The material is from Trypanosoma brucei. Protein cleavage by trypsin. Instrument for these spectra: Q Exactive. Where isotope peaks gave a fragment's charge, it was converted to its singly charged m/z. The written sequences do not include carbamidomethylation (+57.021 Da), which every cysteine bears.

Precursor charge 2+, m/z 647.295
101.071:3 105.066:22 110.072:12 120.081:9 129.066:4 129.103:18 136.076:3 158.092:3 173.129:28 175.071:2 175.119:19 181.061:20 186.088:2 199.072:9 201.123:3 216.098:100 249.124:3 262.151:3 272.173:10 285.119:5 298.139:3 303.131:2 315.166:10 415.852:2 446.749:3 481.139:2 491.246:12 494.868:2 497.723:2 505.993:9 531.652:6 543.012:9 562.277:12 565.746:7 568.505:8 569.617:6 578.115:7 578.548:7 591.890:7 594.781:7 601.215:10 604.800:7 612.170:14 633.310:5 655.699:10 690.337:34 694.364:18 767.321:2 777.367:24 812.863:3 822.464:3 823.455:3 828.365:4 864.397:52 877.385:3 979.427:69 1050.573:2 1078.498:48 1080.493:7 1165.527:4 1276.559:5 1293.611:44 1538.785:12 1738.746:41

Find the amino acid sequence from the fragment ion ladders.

The precursor at m/z 647.295 with charge 2+ has a neutral mass of 1292.575 Da.

y-ion ladder, read starting at the C-terminus, from H2O plus a proton (19.018):
y1 175.119: +156.101 = R
y(n) 491.246: +316.127 = a gap consistent with C(+57.02) + R
y(n) 562.277: +71.031 = A
y(n) 633.310: +71.033 = A
y(n) 690.337: +57.027 = G
y(n) 777.367: +87.030 = S
y(n) 864.397: +87.030 = S
y(n) 979.427: +115.030 = D
y(n) 1078.498: +99.071 = V
How far from the last y ion to MH+? 215.08 = a gap consistent with N + T, or Q + S

b series, reading in from the N-terminus, initial value a proton (1.007):
b2 216.098: +215.091 = a gap consistent with N + T, or Q + S
b3 315.166: +99.068 = V

So far the sequence reads [215.091]VDSSGAA[316.127]R, with masses in place of the unread parts.

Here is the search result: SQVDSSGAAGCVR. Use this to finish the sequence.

215.091: SQ, 215.091 by calculation
316.127: GC(cam)V, 316.121 by calculation
The peptide's calculated mass is 1292.578 Da.

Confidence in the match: 99%
Fragment ions: 101.071 -> imm Q; 129.066 -> GA internal; 158.092 -> y1-NH3; 175.071 -> SS internal; 175.119 -> y1; 199.072 -> b2-NH3; 216.098 -> b2; 298.139 -> b3-NH3; 303.131 -> SSGA internal; 315.166 -> b3; 491.246 -> y4; 562.277 -> y5; 594.781 -> y12-H2O++; 633.310 -> y6; 690.337 -> y7; 777.367 -> y8; 864.397 -> y9; 979.427 -> y10; 1078.498 -> y11